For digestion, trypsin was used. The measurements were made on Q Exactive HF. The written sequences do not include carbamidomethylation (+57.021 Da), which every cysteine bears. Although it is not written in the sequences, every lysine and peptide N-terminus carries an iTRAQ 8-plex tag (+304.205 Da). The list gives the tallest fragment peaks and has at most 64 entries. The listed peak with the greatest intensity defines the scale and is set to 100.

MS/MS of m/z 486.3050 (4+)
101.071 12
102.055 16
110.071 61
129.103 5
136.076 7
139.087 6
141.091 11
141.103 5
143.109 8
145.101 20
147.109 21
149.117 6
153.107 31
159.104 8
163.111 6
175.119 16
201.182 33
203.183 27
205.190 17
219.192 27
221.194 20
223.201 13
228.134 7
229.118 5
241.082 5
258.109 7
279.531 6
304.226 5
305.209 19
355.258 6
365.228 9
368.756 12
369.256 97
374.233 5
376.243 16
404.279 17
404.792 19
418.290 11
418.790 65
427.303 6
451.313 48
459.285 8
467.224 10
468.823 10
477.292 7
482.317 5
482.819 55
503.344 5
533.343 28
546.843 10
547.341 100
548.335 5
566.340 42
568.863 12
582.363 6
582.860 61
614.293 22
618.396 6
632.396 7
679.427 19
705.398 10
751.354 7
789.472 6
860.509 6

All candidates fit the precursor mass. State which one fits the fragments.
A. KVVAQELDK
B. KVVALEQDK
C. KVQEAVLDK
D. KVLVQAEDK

KVQEAVLDK (C). Matched b and y ions by option: 6 for A, 4 for B, 9 for C and 4 for D.

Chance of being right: 0.99
Annotated peaks:
| m/z | ion |
|---|---|
| 451.313 | y1 |
| 566.340 | y2 |
| 679.427 | y3 |
| 369.256 | b1 2+ |
| 418.790 | b2 2+ |
| 482.819 | b3 2+ |
| 547.341 | b4 2+ |
| 582.860 | b5 2+ |
| 632.396 | b6 2+ |
| 548.335 | y2-H2O |
| 228.134 | internal-VQ |
| 229.118 | internal-LD |
| 101.071 | Imm-Q |
| 102.055 | Imm-E |
| 305.209 | whole tag |